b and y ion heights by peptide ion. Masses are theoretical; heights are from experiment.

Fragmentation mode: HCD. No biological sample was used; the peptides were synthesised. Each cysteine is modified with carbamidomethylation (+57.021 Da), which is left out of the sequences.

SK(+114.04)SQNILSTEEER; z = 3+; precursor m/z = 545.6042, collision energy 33
175.119 11 y1+
304.162 8 y2+
330.177 6 b2+
386.701 4 b6++
433.204 11 y3+
545.268 9 b4+
562.247 15 y4+
659.311 42 b5+
663.294 19 y5+
750.326 100 y6+
772.395 27 b6+
863.411 46 y7+

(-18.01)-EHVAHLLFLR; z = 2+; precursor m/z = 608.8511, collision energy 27
175.119 41 y1+
249.098 97 b2+
288.203 17 y2+
348.167 84 b3+
399.753 13 y6++
419.204 54 b4+
435.271 47 y3+
484.806 18 y8++
548.355 58 y4+
556.263 59 b5+
661.440 82 y5+
669.347 28 b6+
782.431 25 b7+
798.498 100 y6+
869.536 91 y7+
929.499 12 b8+
968.604 23 y8+
1042.583 16 b9+

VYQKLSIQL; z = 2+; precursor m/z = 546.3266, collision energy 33
132.102 97 y1+
260.160 69 y2+
263.139 100 b2+
360.208 6 b6++
373.245 11 y3+
391.198 62 b3+
416.750 3 b7++
460.277 5 y4+
496.792 3 y8++
519.293 20 b4+
632.377 48 b5+
719.409 73 b6+
829.514 56 y7+
832.493 31 b7+
960.551 6 b8+
992.578 20 y8+

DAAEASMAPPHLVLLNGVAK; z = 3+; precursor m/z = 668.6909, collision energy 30
147.113 8 y1+
187.071 31 b2+
218.150 8 y2+
258.108 17 b3+
387.151 9 b4+
458.188 5 b5+
488.283 2 y5+
532.335 11 y10++
545.220 2 b6+
580.861 7 y11++
601.367 2 y6+
629.388 100 y12++
664.906 11 y13++
714.451 5 y7+
730.426 4 y14++
773.942 24 y15++
809.461 25 y16++
813.519 7 y8+
873.982 8 y17++
909.501 5 y18++
926.603 4 y9+
1063.662 4 y10+
1160.715 7 y11+
1257.768 13 y12+

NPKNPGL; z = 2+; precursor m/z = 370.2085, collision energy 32
132.102 95 y1+
189.123 25 y2+
212.103 40 b2+
286.176 100 y3+
313.187 98 y6++
340.198 84 b3+
400.219 16 y4+
454.241 70 b4+
528.314 41 y5+
608.315 19 b6+
625.367 19 y6+

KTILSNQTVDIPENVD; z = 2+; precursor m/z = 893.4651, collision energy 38
233.113 25 y2+
343.234 16 b3+
347.156 10 y3+
456.318 35 b4+
543.350 23 b5+
573.251 74 y5+
657.393 21 b6+
785.452 13 b7+
886.499 16 b8+
985.568 21 b9+
1100.595 100 b10+
1213.679 33 b11+

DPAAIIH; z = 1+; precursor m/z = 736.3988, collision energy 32
156.077 34 y1+
269.161 50 y2+
284.124 23 b3+
355.161 100 b4+
382.245 14 y3+
453.282 10 y4+
468.245 71 b5+
524.319 5 y5+
581.329 17 b6+
621.372 26 y6+

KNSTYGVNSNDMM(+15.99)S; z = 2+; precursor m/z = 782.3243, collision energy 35
106.050 1 y1+
243.145 17 b2+
253.085 100 y2+
330.177 10 b3+
384.126 22 y3+
431.225 10 b4+
432.714 2 b8++
476.230 4 b9++
499.153 4 y4+
533.252 2 b10++
590.765 17 b11++
594.288 21 b5+
613.196 2 y5+
651.310 13 b6+
750.378 39 b7+
814.271 3 y7+
864.421 16 b8+
951.453 5 b9+
1065.496 6 b10+
1180.523 29 b11+
1311.563 4 b12+

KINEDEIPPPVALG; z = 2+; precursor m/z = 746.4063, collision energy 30
189.123 13 y2+
260.160 5 y3+
421.716 3 b7++
456.282 5 y5+
470.243 35 b8++
485.272 3 b4+
518.769 28 b9++
553.334 20 y6+
567.295 19 b10++
600.299 3 b5+
616.830 7 b11++
650.387 57 y7+
652.348 9 b12++
729.341 10 b6+
842.425 100 b7+
939.478 16 b8+
1036.531 5 b9+
1232.652 8 b11+
1303.689 11 b12+

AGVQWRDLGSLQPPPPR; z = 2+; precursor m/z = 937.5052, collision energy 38
175.119 32 y1+
228.134 24 b3+
272.172 7 y2+
356.193 12 b4+
369.224 26 y3+
466.277 37 y4+
563.330 100 y5+
656.344 7 b12++
691.389 7 y6+
698.373 8 b6+
704.870 7 b13++
753.397 5 b14++
759.912 4 y13++
813.400 22 b7+
891.505 8 y8+
926.484 5 b8+
948.526 37 y9+
1061.610 50 y10+
1070.538 15 b10+
1176.637 33 y11+
1183.622 24 b11+
1311.680 78 b12+